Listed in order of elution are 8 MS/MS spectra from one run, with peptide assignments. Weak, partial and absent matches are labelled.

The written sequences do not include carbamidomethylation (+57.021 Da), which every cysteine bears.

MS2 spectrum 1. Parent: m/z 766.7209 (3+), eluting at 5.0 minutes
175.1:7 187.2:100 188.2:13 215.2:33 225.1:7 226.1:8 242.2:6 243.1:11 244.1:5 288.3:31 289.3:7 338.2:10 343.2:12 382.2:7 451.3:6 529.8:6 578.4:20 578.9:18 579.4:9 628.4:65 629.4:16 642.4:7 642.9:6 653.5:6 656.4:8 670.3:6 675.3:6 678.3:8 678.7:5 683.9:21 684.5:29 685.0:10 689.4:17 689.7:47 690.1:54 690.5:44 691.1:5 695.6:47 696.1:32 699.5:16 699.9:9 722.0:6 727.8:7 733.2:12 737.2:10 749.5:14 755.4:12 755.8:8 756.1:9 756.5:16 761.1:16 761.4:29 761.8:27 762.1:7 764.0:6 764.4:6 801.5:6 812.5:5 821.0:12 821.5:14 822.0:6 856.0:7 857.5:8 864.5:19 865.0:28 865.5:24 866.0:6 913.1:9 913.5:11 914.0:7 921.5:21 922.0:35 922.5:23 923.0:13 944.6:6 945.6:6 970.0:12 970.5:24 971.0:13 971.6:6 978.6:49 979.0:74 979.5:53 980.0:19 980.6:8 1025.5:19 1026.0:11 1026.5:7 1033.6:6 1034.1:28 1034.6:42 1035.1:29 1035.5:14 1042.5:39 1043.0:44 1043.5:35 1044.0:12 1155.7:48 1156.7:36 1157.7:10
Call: TLQNNSNENKPNSTKPNEIR (confidence 99%)
Chemical formula: C93H156N32O36; Theoretical neutral mass: 2297.1360 Da; Source protein: DUF2127 domain-containing protein (Nmar_1016, A9A3I0)
What each peak is: [(175.1, "y1"), (187.2, "a2"), (215.2, "b2"), (288.3, "y2"), (343.2, "b3"), (529.8, "y9^2"), (578.4, "y10^2"), (628.4, "y5"), (629.4, "y5 isotope"), (642.4, "y11^2"), (678.3, "b12^2"), (695.6, "y18^3"), (699.5, "y12^2"), (733.2, "y19^3"), (756.5, "y6"), (761.1, "parent-H2O^3"), (764.0, "y13^2"), (821.0, "y14^2"), (857.5, "y7"), (864.5, "y15^2"), (921.5, "y16^2"), (944.6, "y8"), (978.6, "y17^2"), (1042.5, "y18^2"), (1155.7, "y10"), (1156.7, "y10 isotope")]

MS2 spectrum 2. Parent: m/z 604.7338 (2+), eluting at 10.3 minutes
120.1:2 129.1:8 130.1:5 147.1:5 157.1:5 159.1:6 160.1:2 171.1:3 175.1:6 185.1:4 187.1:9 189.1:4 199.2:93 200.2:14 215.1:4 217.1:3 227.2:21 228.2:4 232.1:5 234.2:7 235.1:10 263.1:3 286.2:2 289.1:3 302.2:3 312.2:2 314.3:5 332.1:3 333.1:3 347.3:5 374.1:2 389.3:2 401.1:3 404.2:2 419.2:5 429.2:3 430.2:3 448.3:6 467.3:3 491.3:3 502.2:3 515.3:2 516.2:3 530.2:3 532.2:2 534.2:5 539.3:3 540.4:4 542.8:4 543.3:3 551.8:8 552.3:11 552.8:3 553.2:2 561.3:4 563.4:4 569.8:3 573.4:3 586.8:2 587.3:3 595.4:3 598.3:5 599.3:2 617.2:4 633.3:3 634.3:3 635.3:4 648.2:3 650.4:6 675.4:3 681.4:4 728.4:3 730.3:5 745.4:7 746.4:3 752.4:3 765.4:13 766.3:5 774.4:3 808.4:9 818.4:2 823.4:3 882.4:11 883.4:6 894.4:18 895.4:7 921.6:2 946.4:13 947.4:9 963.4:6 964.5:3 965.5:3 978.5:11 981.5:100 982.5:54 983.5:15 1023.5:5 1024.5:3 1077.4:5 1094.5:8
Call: MMSNM[Oxidation]MYER (confidence 80%); else MMSNMM[Oxidation]YER (confidence 5%)
Same sequence; the site is what is uncertain.
Source protein: Proteasome subunit beta 1 (psmB1, A9A4A1)
What each peak is, assuming the first: [(175.1, "y1"), (235.1, "a2"), (263.1, "b2"), (286.2, "y2-H2O"), (332.1, "b3-H2O"), (467.3, "y3"), (598.3, "y4"), (745.4, "y5"), (746.4, "y5 isotope"), (946.4, "y7"), (947.4, "y7 isotope"), (1077.4, "y8")]

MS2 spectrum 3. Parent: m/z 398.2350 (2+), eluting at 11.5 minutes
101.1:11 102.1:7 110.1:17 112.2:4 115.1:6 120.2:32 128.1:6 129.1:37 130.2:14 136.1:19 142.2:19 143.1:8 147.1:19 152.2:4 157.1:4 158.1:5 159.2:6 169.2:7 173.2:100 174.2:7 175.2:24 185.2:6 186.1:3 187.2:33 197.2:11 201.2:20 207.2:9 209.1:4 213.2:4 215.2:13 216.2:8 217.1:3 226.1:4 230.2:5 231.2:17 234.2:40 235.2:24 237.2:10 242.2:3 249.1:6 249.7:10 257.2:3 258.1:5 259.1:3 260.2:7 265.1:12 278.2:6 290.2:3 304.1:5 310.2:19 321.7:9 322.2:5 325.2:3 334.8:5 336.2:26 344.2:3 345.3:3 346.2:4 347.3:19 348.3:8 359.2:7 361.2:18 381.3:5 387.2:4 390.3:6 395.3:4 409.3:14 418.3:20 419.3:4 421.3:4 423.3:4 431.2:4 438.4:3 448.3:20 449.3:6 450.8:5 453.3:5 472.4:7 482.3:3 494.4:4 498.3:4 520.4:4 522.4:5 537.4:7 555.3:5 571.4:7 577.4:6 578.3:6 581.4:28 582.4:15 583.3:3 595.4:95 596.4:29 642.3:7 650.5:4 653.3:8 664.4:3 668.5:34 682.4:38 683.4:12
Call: ITYALSK (confidence 99%)
Chemical formula: C37H62N8O11; Theoretical neutral mass: 794.4538 Da; Source protein: GDP-mannose 4,6-dehydratase (gmd, A9A1S9)
What each peak is: [(129.1, "y1-H2O"), (136.1, "immonium Y"), (147.1, "y1"), (187.2, "a2"), (197.2, "b2-H2O"), (215.2, "b2"), (234.2, "y2"), (347.3, "y3"), (418.3, "y4"), (419.3, "y4 isotope"), (431.2, "b4-H2O"), (581.4, "y5"), (664.4, "y6-H2O"), (682.4, "y6"), (683.4, "y6 isotope")]

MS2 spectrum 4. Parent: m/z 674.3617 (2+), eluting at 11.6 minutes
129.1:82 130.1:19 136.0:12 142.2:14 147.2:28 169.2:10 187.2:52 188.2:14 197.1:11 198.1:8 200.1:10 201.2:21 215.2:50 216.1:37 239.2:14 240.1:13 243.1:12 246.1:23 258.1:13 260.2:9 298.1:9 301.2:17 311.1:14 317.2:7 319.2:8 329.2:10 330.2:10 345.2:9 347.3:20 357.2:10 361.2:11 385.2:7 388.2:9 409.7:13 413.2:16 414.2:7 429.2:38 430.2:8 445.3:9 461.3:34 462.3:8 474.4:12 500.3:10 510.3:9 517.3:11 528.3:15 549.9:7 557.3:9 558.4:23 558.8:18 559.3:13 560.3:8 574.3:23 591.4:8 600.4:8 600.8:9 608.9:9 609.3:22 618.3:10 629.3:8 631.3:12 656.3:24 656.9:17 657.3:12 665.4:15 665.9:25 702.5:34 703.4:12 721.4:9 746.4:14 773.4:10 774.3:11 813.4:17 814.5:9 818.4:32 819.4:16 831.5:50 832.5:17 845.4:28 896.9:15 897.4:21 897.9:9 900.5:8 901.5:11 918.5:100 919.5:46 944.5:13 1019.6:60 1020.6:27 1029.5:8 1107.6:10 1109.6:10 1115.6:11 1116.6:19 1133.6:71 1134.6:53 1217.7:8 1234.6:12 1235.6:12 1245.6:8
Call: LTNTSEQINSIK (confidence 99%)
Chemical formula: C56H98N16O22; Theoretical neutral mass: 1346.7042 Da; Source protein: RecA/RadA recombinase-like protein (Nmar_0087, A9A126)
What each peak is: [(129.1, "y1-H2O"), (147.2, "y1"), (187.2, "a2"), (197.1, "b2-H2O"), (215.2, "b2"), (260.2, "y2"), (301.2, "a3"), (311.1, "b3-H2O"), (329.2, "b3"), (330.2, "y3-NH3"), (347.3, "y3"), (413.2, "b4-NH3"), (430.2, "b4"), (461.3, "y4"), (462.3, "y4 isotope"), (500.3, "b5-NH3"), (510.3, "y9^2"), (517.3, "b5"), (574.3, "y5"), (629.3, "b6-NH3"), (665.4, "parent-H2O^2"), (702.5, "y6"), (703.4, "y6 isotope"), (774.3, "b7"), (831.5, "y7"), (832.5, "y7 isotope"), (900.5, "y8-H2O"), (901.5, "y8-NH3"), (918.5, "y8"), (919.5, "y8 isotope"), (1019.6, "y9"), (1020.6, "y9 isotope"), (1115.6, "y10-H2O"), (1116.6, "y10-NH3"), (1133.6, "y10"), (1134.6, "y10 isotope"), (1217.7, "y11-NH3"), (1234.6, "y11")]

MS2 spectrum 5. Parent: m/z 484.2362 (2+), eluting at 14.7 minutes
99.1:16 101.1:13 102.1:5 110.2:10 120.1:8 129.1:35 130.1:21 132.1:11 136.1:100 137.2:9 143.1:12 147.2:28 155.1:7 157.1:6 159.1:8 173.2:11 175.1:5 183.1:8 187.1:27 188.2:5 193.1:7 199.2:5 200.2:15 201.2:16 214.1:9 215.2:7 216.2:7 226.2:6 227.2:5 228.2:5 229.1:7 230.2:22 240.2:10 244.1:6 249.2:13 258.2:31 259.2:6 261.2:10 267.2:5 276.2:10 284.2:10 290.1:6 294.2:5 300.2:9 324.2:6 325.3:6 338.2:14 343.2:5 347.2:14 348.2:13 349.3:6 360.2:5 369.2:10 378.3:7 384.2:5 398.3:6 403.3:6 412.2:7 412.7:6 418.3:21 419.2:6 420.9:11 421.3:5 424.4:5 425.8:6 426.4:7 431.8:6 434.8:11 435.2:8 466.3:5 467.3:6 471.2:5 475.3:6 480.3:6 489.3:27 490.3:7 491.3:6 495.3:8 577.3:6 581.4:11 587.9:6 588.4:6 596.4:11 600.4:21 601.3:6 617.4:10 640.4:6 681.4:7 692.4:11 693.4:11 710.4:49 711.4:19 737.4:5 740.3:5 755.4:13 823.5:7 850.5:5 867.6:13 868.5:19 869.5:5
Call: AWNTFSNK (confidence 99%)
Chemical formula: C44H62N12O13; Theoretical neutral mass: 966.4559 Da; Source protein: Chorismate dehydratase (mqnA, A9A207)
What each peak is: [(120.1, "immonium F"), (129.1, "y1-H2O"), (147.2, "y1"), (159.1, "immonium W"), (230.2, "a2"), (240.2, "b2-H2O"), (244.1, "y2-NH3"), (258.2, "b2"), (261.2, "y2"), (495.3, "y4"), (596.4, "y5"), (692.4, "y6-H2O"), (693.4, "y6-NH3"), (710.4, "y6"), (711.4, "y6 isotope")]

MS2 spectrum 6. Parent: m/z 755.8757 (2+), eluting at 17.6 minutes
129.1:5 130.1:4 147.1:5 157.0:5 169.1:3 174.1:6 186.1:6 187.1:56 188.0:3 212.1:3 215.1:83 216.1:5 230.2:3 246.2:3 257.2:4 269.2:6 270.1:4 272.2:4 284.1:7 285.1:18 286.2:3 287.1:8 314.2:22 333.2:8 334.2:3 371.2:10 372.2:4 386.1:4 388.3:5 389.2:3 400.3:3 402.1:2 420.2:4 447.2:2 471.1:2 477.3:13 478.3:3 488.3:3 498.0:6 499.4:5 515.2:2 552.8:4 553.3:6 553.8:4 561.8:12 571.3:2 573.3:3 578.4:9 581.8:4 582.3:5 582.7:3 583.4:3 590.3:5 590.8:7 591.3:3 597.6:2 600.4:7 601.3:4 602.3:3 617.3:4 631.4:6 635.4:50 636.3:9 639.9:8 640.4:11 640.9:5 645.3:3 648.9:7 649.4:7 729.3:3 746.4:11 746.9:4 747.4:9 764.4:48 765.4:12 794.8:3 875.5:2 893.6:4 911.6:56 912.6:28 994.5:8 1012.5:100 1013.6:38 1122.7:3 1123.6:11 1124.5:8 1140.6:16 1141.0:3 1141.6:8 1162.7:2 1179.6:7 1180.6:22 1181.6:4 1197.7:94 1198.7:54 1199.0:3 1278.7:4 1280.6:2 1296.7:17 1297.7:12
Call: DVVGQTFEGTGSSVK (confidence 99%)
Chemical formula: C64H103N17O25; Theoretical neutral mass: 1509.7311 Da; Source protein: 4Fe-4S ferredoxin iron-sulfur binding domain protein (Nmar_0238, A9A306)
What each peak is: [(129.1, "y1-H2O"), (147.1, "y1"), (187.1, "a2"), (215.1, "b2"), (246.2, "y2"), (314.2, "b3"), (333.2, "y3"), (371.2, "b4"), (372.2, "b4 isotope"), (477.3, "y5"), (478.3, "y5 isotope"), (499.4, "b5"), (561.8, "y11-H2O^2"), (578.4, "y6"), (582.3, "b6-H2O"), (600.4, "b6"), (601.3, "b6 isotope"), (617.3, "y7-H2O"), (635.4, "y7"), (636.3, "y7 isotope"), (648.9, "y13^2"), (729.3, "b7-H2O"), (746.4, "y8-H2O"), (764.4, "y8"), (765.4, "y8 isotope"), (893.6, "y9-H2O"), (911.6, "y9"), (912.6, "y9 isotope"), (994.5, "y10-H2O"), (1012.5, "y10"), (1013.6, "y10 isotope"), (1122.7, "y11-H2O"), (1123.6, "y11-NH3"), (1124.5, "y11-NH3 isotope"), (1140.6, "y11"), (1179.6, "y12-H2O"), (1180.6, "y12-NH3"), (1181.6, "y12-NH3 isotope"), (1197.7, "y12"), (1198.7, "y12 isotope"), (1278.7, "y13-H2O"), (1296.7, "y13"), (1297.7, "y13 isotope")]

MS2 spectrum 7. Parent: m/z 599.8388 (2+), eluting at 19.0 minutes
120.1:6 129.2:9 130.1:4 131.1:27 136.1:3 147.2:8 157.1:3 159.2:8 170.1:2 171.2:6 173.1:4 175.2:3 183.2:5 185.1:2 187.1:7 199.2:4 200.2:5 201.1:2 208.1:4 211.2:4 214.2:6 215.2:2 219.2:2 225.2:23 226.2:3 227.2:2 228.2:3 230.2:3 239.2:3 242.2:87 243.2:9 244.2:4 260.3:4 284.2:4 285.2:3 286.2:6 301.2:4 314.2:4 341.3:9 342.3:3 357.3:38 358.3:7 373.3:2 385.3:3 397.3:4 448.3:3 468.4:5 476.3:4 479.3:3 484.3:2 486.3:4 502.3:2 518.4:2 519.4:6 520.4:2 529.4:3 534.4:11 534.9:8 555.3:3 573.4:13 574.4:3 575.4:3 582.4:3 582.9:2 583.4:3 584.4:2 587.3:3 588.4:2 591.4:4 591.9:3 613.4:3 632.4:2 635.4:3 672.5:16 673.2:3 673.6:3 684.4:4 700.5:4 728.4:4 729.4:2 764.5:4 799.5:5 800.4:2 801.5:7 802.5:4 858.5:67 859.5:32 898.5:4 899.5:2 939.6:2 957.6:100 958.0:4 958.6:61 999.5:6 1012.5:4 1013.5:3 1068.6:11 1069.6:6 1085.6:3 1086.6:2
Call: LQVGEVSEPIK (confidence 98%)
Chemical formula: C53H91N13O18; Theoretical neutral mass: 1197.6605 Da; Source protein: peptidylprolyl isomerase (Nmar_0942, A9A2C7)
What each peak is: [(129.2, "y1-H2O"), (147.2, "y1"), (214.2, "a2"), (225.2, "b2-NH3"), (242.2, "b2"), (260.3, "y2"), (341.3, "b3"), (357.3, "y3"), (358.3, "y3 isotope"), (468.4, "y4-H2O"), (486.3, "y4"), (534.4, "y10-H2O^2"), (573.4, "y5"), (574.4, "y5 isotope"), (672.5, "y6"), (801.5, "y7"), (802.5, "y7 isotope"), (858.5, "y8"), (859.5, "y8 isotope"), (957.6, "y9"), (1068.6, "y10-NH3"), (1069.6, "y10-NH3 isotope"), (1085.6, "y10"), (1086.6, "y10 isotope")]

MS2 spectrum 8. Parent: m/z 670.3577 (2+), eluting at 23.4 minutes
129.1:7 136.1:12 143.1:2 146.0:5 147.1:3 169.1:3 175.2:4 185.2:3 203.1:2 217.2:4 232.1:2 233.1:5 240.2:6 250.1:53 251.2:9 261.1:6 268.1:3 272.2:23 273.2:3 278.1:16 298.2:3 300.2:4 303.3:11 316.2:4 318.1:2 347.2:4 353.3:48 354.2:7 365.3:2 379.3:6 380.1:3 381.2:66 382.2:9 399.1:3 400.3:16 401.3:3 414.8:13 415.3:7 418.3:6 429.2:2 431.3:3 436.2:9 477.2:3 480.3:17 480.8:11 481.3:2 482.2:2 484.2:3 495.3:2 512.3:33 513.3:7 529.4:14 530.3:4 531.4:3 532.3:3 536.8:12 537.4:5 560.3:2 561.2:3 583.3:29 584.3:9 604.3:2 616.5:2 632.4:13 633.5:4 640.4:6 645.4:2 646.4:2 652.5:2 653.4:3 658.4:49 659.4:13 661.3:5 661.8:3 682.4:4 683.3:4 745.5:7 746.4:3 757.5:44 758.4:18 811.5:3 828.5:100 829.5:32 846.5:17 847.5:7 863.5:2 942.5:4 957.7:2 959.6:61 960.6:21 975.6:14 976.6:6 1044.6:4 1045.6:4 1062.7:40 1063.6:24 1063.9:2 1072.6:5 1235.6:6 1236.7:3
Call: [Gln->pyro-Glu]-QGVIMAVEEKPR (confidence 99%)
Chemical formula: C58H98N16O18S; Theoretical neutral mass: 1338.6966 Da; Source protein: Proteasome endopeptidase complex (Nmar_1314, A9A2H1)
What each peak is: [(169.1, "b2"), (175.2, "y1"), (240.2, "a3"), (250.1, "b3-H2O"), (268.1, "b3"), (272.2, "y2"), (353.3, "a4"), (379.3, "y6^2"), (381.2, "b4"), (382.2, "b4 isotope"), (400.3, "y3"), (401.3, "y3 isotope"), (414.8, "y7^2"), (480.3, "y8^2"), (484.2, "a5"), (495.3, "b5-NH3"), (512.3, "b5"), (513.3, "b5 isotope"), (529.4, "y4"), (530.3, "y4 isotope"), (536.8, "y9^2"), (583.3, "b6"), (584.3, "b6 isotope"), (640.4, "y5-H2O"), (658.4, "y5"), (659.4, "y5 isotope"), (682.4, "b7"), (757.5, "y6"), (758.4, "y6 isotope"), (828.5, "y7"), (829.5, "y7 isotope"), (942.5, "y8-NH3"), (959.6, "y8"), (960.6, "y8 isotope"), (1072.6, "y9")]

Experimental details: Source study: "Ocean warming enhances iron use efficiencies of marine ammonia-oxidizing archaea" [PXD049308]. Source species: Nitrosopumilus maritimus SCM1. The sample: strain: SCM1; material: whole cells; medium: trace metal clean medium with 1 mM ammonia. Proteins were digested with trypsin. The mass spectrometer used for acquisition was Orbitrap Fusion. Fragment m/z values are accurate only to about 0.5.